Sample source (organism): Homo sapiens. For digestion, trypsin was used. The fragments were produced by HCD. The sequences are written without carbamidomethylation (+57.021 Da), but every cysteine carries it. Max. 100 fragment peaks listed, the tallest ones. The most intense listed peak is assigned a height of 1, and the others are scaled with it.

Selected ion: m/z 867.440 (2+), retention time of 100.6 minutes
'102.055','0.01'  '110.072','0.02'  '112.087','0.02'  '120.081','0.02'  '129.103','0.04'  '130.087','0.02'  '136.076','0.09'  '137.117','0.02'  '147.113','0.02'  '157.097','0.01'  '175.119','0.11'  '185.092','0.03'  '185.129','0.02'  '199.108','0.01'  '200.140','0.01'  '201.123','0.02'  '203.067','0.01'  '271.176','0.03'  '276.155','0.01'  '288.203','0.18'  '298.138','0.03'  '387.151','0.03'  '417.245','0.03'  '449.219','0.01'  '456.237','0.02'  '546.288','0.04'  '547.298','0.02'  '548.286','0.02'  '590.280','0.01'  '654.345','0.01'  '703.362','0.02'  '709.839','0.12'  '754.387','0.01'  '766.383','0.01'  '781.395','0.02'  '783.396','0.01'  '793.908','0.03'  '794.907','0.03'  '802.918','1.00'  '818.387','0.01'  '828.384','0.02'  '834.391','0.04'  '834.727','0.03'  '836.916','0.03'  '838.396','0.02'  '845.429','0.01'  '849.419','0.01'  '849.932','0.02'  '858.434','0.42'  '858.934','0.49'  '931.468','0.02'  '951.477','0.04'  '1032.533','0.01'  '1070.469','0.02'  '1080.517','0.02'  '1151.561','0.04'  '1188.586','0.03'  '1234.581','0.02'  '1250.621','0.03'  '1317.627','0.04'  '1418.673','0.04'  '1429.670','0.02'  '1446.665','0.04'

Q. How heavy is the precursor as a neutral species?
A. In daltons, 1732.865, from (m/z − 1.00728) × 2.

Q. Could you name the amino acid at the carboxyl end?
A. R, that is, arginine.

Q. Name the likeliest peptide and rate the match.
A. EPTRVAELYEEELR
Reliability: very high

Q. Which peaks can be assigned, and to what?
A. y1 175.119; y2 288.203; y3 417.245; y4 546.288; y6 838.396; y7 951.477; y8 1080.517; y9 1151.561; y10 1250.621; y12^2 754.387; y13^2 802.918; b7 783.396; b10 1188.586; b11 1317.627; b12 1446.665; y2-NH3 271.176; y13-H2O^2 793.908; b7-NH3 766.383; a1 102.055; a2 199.108; a12 1418.673; precursor-H2O^2 858.434; precursor-NH3^2 858.934; imm(R-NH3) 112.087; imm(Y) 136.076

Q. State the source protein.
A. Desmin (DES, P17661), residues 147 to 160.

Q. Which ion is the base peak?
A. At m/z 802.918: y13^2, corresponding to the last 13 residues (PTRVAELYEEELR), charge 2+.

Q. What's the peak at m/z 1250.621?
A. m/z 1250.621 is assigned as y10, that is, the last 10 residues (VAELYEEELR), charge 1+.